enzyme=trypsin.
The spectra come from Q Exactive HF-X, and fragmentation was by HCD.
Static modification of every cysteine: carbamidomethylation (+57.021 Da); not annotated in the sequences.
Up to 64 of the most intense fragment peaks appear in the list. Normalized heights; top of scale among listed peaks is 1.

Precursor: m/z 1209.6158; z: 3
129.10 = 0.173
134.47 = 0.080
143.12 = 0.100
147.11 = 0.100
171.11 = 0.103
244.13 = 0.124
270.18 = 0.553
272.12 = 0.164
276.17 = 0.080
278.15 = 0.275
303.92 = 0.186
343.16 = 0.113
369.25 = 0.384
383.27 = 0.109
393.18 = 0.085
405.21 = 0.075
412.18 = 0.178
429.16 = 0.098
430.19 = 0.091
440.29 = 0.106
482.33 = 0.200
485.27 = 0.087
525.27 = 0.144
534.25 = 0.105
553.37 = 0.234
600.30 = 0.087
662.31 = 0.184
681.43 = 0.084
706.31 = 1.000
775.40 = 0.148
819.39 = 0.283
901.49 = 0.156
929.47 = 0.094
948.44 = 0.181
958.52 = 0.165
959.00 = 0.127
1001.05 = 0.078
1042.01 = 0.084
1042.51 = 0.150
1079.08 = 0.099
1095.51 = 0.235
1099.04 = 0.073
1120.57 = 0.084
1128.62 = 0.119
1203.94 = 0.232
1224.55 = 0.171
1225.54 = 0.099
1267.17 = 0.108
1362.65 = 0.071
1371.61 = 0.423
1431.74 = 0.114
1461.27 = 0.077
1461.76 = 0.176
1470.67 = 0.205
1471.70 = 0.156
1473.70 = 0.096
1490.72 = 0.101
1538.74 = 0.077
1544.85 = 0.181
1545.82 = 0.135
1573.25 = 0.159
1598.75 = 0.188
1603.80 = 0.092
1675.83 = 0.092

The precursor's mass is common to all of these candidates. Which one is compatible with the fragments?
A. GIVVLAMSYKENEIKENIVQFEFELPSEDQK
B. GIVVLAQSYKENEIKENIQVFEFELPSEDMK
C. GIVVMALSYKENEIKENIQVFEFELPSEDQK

Answer: B
Looking at matched b and y ions, we get 7 for A, 27 for B and 4 for C.

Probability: 0.99
Peak labels: y1-H2O 129.10; a2 143.12; y1 147.11; b2 171.11; b3 270.18; y2 278.15; b4 369.25; internal-VVLA 383.27; y3 393.18; internal-PSED 429.16; b5 482.33; internal-NEIK 485.27; b6 553.37; b7 681.43; y6 706.31; y7 819.39; b16++ 901.49; y8 948.44; b17++ 958.52; y17++ 1042.01; y17++ isotope 1042.51; b19++ 1079.08; y9 1095.51; b20++ 1128.62; p-NH3+++ 1203.94; y10 1224.55; y11 1371.61; b13 1431.74; b25++ 1461.27; b25++ isotope 1461.76; y12 1470.67; y24++ 1473.70; b14 1544.85; y26++ 1573.25; y13 1598.75